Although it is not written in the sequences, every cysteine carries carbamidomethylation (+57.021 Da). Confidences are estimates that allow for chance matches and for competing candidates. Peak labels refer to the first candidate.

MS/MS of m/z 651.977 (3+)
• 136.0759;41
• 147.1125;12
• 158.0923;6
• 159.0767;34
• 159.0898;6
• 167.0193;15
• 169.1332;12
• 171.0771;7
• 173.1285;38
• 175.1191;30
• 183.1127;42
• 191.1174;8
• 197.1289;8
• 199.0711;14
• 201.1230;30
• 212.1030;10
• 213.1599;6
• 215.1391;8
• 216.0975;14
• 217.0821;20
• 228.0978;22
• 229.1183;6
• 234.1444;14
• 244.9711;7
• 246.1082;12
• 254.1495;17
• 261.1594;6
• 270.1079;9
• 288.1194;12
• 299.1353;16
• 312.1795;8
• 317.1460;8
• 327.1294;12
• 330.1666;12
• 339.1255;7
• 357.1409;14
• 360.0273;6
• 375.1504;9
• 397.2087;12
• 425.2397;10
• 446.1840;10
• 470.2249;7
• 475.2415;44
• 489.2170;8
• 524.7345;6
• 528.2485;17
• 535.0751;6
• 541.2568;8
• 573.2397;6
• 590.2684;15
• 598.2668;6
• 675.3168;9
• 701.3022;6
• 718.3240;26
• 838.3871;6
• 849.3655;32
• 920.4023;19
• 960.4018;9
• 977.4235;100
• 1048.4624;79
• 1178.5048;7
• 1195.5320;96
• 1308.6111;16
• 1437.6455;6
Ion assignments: 175.1191 -> y1 | 312.1795 -> y2 | 475.2415 -> y3 | 590.2684 -> y4 | 718.3240 -> y5 | 849.3655 -> y6 | 920.4023 -> y7 | 977.4235 -> y8 | 489.2170 -> y8++ | 1048.4624 -> y9 | 524.7345 -> y9++ | 1195.5320 -> y10 | 598.2668 -> y10++ | 1308.6111 -> y11 | 1437.6455 -> y12 | 201.1230 -> b2 | 158.0923 -> y1-NH3 | 573.2397 -> y4-NH3 | 701.3022 -> y5-NH3 | 960.4018 -> y8-NH3 | 1178.5048 -> y10-NH3 | 183.1127 -> b2-H2O | 254.1495 -> b3-H2O | 173.1285 -> a2 | 159.0767 -> int. SA | 199.0711 -> int. SE-H2O | 217.0821 -> int. SE | 228.0978 -> int. SAS-H2O | 246.1082 -> int. SAS | 261.1594 -> int. IF | 270.1079 -> int. ASE-H2O | 288.1194 -> int. ASE | 317.1460 -> int. SASA | 330.1666 -> int. SEI | 375.1504 -> int. SASE | 136.0759 -> immonium Y
ID: LSASASEIFAGAMQDYHR (secure)
Molecular formula: C84H128N24O28S
Intensity explained: 76%

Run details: The digest was prepared with trypsin. Fragment spectra were generated by HCD and measured on Q Exactive.